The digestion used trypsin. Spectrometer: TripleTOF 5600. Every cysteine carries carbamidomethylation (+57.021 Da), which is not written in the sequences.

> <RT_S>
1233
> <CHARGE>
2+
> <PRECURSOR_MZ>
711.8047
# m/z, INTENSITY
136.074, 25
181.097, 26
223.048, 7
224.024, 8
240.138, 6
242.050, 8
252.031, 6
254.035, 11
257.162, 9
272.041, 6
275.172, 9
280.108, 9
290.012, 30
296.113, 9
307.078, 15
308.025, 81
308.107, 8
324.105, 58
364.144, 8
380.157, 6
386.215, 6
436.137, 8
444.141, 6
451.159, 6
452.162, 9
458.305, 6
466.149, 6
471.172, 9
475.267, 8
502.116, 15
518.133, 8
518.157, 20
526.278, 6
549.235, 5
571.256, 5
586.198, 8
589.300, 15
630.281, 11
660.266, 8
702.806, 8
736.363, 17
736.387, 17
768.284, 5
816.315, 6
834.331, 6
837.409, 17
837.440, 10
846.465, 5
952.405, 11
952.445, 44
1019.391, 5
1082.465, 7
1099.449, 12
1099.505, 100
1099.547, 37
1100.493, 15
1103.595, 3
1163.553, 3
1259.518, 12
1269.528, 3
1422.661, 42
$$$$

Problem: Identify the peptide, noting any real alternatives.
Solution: YCFDTFNAEQK
Estimated confidence: 99%
Close rivals: none

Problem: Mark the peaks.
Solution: 275.172: y2 +QK | 589.300: y5 +NAE | 736.363: y6 +F | 837.409: y7 +T | 952.445: y8 +D | 1099.505: y9 +F | 1259.518: y10 +C | 630.281: y10++ | 324.105: b2 +YC | 471.172: b3 +F | 586.198: b4 +D | 1019.391: b8 | 257.162: y2-H2O | 1082.465: y9-NH3 | 816.315: b6-H2O | 702.806: p-H2O++ | 136.074: imm(Y)

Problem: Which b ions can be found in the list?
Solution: b2, b3, b4 and b8.

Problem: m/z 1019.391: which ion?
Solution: m/z 1019.391 represents b8, namely the first 8 residues (YCFDTFNA), charge 1+.

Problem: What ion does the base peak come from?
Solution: The identity of the m/z 1099.505 peak is y9: the last 9 residues (FDTFNAEQK), charge 1+.